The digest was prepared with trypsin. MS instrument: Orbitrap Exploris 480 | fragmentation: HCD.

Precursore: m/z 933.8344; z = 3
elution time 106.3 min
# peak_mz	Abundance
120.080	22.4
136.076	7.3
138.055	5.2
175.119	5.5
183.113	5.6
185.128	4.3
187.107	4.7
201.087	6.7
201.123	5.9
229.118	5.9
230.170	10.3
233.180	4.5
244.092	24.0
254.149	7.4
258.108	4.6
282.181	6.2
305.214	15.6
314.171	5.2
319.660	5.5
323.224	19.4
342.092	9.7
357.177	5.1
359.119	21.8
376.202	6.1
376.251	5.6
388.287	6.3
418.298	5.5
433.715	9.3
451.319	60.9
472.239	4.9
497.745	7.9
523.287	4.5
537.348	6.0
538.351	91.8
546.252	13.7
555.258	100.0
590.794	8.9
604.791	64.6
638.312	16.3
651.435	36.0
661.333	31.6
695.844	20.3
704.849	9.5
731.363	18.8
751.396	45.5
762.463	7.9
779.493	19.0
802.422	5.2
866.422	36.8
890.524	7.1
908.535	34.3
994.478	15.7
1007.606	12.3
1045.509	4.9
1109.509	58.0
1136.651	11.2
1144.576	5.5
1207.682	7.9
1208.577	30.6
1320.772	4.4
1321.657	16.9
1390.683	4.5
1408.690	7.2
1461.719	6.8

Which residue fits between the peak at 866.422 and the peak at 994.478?
The match is glutamine (Q): gap 128.056, residue mass 128.059.

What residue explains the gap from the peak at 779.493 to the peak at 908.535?
It works out to 129.042, which fits glutamate (E) (residue mass 129.043).

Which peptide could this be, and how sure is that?
(tmtpro)-AM(ox)DLDQDVLSALAEVEQLSK(tmtpro) (99%)

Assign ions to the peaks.
183.113 (internal LS-H2O), 185.128 (internal AL), 201.087 (internal AE), 201.123 (internal LS), 229.118 (internal DL), 244.092 (internal DQ), 258.108 (internal EQ), 305.214 (tag ion), 314.171 (internal LAE), 357.177 (internal LDQ), 359.119 (internal DQD), 376.251 (b1), 451.319 (y1), 523.287 (b2), 538.351 (y2), 638.312 (b3), 651.435 (y3), 751.396 (b4), 762.463 (y4-NH3), 779.493 (y4), 802.422 (b5-CH4SO), 866.422 (b5), 890.524 (y5-H2O), 908.535 (y5), 994.478 (b6), 1007.606 (y6), 1045.509 (b7-CH4SO), 1109.509 (b7), 1136.651 (y7), 1144.576 (b8-CH4SO), 1207.682 (y8), 1208.577 (b8), 1320.772 (y9), 1321.657 (b9), 1390.683 (b10-H2O), 1408.690 (b10), 1461.719 (b11-H2O)

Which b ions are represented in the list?
b1, b2, b3, b4, b5, b6, b7, b8, b9 and b10.

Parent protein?
Laminin subunit beta-1 (LAMB1, P07942), residues 1444 to 1463.

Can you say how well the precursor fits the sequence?
Theoretical m/z = 933.8362, thus error = -2.0 ppm.